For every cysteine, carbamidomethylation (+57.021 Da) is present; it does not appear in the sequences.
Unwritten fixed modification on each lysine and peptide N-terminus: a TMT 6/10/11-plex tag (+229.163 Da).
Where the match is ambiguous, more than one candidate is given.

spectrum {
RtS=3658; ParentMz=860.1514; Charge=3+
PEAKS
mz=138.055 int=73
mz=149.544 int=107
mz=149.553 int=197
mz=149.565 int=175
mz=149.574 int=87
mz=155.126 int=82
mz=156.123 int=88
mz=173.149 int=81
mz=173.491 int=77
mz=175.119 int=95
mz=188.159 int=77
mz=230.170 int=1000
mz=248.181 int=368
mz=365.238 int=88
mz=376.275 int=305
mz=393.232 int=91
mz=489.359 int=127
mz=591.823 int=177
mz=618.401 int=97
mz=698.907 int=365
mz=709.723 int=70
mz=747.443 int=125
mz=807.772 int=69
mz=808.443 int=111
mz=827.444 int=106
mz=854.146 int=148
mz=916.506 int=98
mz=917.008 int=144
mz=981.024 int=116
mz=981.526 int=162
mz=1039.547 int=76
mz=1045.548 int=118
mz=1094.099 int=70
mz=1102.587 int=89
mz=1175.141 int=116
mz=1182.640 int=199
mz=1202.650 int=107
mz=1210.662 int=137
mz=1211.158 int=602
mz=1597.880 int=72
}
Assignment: YSTKEDKYEEEIK, probability 0.99
Formula: C105[13C]16H192N20[15N]4O36; Precursor error: -1.0 ppm; Matched intensity: 53%; Bonds covered: 7 of 12; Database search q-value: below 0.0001; Neutral mass: 2577.432 Da; Residues the ladder does not order: S2-D6, Y8-E9
Peaks accounted for: 376.28 -> y1; 489.36 -> y2; 618.40 -> y3; 747.44 -> y4; 1039.55 -> y6; 698.91 -> y7++; 393.23 -> b1; 1182.64 -> b6; 591.82 -> b6++; 916.51 -> b9++; 981.02 -> b10++; 1045.55 -> b11++; 365.24 -> a1; 854.15 -> precursor-H2O+++; 230.17 -> cleaved tag; 917.01 -> b9++ M+1; 981.53 -> b10++ M+1

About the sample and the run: The sample was prepared from Sus scrofa domesticus. The sample: strain: Large White; material: myocardial tissue. Digestion was done with trypsin. Instrument = Orbitrap Fusion; fragmentation = HCD.